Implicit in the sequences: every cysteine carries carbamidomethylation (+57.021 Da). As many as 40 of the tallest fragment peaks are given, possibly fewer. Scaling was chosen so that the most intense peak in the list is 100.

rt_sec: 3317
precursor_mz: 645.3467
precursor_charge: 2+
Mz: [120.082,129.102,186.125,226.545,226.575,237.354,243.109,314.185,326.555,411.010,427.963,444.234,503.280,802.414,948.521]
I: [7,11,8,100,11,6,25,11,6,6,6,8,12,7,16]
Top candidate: AGNVFAVQGLEGK 90%
Modified residues: none
Chemical formula: C57H92N16O18
Error: +1.0 ppm
Neutral mass: 1288.679 Da
Order not fixed by the main ion series: A1-N3, F5-Q8, G9-K13
Fragment matches: imm F at 120.08 | y1-H2O at 129.10 | y2-H2O at 186.13 | b3 at 243.11 | y5 at 503.28 | y9 at 948.52

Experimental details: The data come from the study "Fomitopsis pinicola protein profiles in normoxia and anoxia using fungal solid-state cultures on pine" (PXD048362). Derived from Fomitopsis pinicola. Peptides were produced with trypsin as the protease. Acquired on Orbitrap Exploris 480.